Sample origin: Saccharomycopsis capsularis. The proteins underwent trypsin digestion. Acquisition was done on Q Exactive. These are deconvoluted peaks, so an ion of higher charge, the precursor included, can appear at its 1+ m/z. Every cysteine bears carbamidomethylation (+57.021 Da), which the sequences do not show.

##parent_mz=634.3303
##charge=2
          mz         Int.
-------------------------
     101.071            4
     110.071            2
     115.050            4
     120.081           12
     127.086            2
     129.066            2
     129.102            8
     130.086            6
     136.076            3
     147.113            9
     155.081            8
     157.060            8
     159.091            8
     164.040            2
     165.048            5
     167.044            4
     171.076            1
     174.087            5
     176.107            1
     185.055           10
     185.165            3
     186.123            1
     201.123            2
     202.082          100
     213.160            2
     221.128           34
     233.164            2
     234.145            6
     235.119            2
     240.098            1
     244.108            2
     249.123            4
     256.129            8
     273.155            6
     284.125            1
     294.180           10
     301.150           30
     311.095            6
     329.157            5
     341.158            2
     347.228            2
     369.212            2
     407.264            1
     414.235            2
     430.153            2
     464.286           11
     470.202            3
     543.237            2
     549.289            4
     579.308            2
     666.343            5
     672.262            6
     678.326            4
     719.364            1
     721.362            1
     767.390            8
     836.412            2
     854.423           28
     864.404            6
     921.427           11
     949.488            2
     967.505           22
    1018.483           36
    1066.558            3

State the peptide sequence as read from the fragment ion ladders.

Precursor: m/z 634.3303; charge: 2+; neutral mass: 1266.646 Da.

Beginning at water plus a proton (19.018), read the y ions from the C-terminus:
y1 147.113: +128.095 = K
y2 294.180: +147.067 = F
y3 407.264: +113.084 = L/I
y4 464.286: +57.022 = G
y5 579.308: +115.022 = D
y6 666.343: +87.035 = S
y7 767.390: +101.047 = T
y8 854.423: +87.033 = S
y9 967.505: +113.082 = L/I
Whole peptide (MH+) minus the last y ion: 300.15 = a gap (residues unknown)

b ladder, starting at 1.007 for a proton, read from the N-terminus:
b2 202.082: +201.075 = tentatively N + S, order unknown
b3 301.150: +99.068 = V
b4 414.235: +113.085 = L/I

Reading, N- to C-terminus: [201.075]VLSTSDGLFK (unresolved stretches are given as masses). Each L may be isoleucine.

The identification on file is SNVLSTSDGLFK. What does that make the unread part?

SN weighs 201.075, for the gap of 201.075.
Calculated mass 1266.646 Da; observed 1266.646 Da.

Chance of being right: 99%
Assignments:
202.082  b2
301.150  b3
854.423  y8
967.505  y9
120.081  imm(F)
464.286  y4
185.055  b2-NH3
294.180  y2
147.113  y1
767.390  y7
129.102  y1-H2O
273.155  a3
130.086  y1-NH3
666.343  y6
174.087  a2
185.165  internal VL-CO
201.123  internal LS
836.412  y8-H2O
949.488  y9-H2O
579.308  y5
213.160  internal VL
414.235  b4
284.125  b3-NH3
407.264  y3